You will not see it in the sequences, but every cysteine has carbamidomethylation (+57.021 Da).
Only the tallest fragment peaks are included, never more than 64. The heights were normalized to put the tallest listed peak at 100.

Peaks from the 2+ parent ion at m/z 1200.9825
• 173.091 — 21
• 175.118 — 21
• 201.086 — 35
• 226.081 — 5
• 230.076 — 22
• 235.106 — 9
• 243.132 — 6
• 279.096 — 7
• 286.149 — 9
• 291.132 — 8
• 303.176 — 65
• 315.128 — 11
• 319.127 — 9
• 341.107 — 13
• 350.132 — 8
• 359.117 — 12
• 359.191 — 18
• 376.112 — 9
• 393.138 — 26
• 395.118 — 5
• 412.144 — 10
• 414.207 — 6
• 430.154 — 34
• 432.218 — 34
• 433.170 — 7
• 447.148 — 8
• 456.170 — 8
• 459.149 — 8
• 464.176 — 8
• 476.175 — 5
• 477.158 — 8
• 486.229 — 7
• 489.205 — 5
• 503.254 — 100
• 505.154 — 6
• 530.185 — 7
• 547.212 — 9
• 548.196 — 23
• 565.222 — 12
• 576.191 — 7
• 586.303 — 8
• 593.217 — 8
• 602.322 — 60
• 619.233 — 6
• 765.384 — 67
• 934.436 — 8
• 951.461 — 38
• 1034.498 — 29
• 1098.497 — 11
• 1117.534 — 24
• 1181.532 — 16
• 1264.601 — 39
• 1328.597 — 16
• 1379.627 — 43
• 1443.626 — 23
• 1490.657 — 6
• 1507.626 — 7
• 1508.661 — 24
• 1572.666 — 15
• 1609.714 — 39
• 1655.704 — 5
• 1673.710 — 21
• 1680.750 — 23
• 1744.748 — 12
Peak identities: 175.12 is y1 +R, 303.18 is y2 +Q, 432.22 is y3 +E, 503.25 is y4 +A, 602.32 is y5 +V, 765.38 is y6 +Y, 951.46 is y7 +W, 1098.50 is y8 +M[+15.9949], 1507.63 is y11 +DFM[+15.9949], 201.09 is b2 +AE, 315.13 is b3 +N, 430.15 is b4 +D, 593.22 is b5 +Y, 286.15 is y2-NH3, 414.21 is y3-H2O, 486.23 is y4-NH3, 934.44 is y7-NH3, 1034.50 is y8-CH4SO, 1181.53 is y9-CH4SO, 1328.60 is y10-CH4SO, 1443.63 is y11-CH4SO, 1572.67 is y12-CH4SO, 1673.71 is y13-CH4SO, 1744.75 is y14-CH4SO, 412.14 is b4-H2O, 576.19 is b5-NH3, 173.09 is a2, 565.22 is a5, 230.08 is int ND, 235.11 is int YA, 279.10 is int DY, 341.11 is int END-H2O, 350.13 is int DYA, 359.12 is int END, 393.14 is int NDY, 464.18 is int NDYA
Likeliest peptide: AENDYATEDFM[+15.9949]M[+15.9949]WYVAEQR
P(correct): 0.99
PTMs: oxidation on M11 and oxidation on M12 | Chemical formula: C104H145N25O37S2 | Mass error: -7.1 ppm | Explained intensity: 68% | Backbone bonds with an ion: 13 of 18 | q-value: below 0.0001 | Precursor neutral mass: 2399.950 Da

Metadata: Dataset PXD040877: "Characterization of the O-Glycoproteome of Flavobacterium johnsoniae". The biological source of the sample is Flavobacterium johnsoniae UW101. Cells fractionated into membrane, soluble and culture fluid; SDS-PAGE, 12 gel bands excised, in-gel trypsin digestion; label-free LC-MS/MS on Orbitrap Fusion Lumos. The sample: strain: UW101; material: soluble fraction; extract: SDS-PAGE gel bands, trypsin digest. Protease used: trypsin. Run on Orbitrap Fusion Lumos.